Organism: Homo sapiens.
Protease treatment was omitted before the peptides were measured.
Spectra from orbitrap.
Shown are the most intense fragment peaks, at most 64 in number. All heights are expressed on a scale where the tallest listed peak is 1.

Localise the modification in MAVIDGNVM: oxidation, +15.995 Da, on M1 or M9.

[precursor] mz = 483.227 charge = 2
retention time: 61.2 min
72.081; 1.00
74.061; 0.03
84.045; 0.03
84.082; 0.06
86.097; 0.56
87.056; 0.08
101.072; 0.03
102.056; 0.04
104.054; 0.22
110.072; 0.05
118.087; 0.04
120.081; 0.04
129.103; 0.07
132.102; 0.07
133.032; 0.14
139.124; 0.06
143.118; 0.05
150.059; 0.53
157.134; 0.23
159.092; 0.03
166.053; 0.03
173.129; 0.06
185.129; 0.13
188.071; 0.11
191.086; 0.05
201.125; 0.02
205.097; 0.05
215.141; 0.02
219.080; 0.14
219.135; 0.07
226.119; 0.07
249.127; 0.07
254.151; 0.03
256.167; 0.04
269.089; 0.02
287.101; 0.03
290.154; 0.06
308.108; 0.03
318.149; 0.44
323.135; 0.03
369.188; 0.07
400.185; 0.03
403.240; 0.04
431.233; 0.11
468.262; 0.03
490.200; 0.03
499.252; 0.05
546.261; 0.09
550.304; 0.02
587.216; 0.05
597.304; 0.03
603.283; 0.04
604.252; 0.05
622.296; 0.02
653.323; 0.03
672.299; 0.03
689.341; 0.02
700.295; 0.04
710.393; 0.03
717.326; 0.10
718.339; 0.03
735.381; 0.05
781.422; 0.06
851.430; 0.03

For y1+ at 150.059, b2+ at 219.080 and b3+ at 318.149, M1 gives a match and placement on M9 gives none. Site: M1. Peptide: M[Oxidation]AVIDGNVM.

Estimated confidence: 0.99
Annotation:
m/z 72.081: imm(V)
m/z 86.097: imm(L/I)
m/z 87.056: imm(N)
m/z 104.054: imm(M)
m/z 150.059: y1+
m/z 191.086: a2+
m/z 219.080: b2+
m/z 249.127: y2+
m/z 254.151: b3-CH4SO+
m/z 287.101: int. DGN
m/z 290.154: a3+
m/z 318.149: b3+
m/z 400.185: int. IDGN
m/z 403.240: a4+
m/z 431.233: b4+
m/z 546.261: b5+
m/z 603.283: b6+
m/z 653.323: b7-CH4SO+
m/z 700.295: b7-NH3+
m/z 717.326: b7+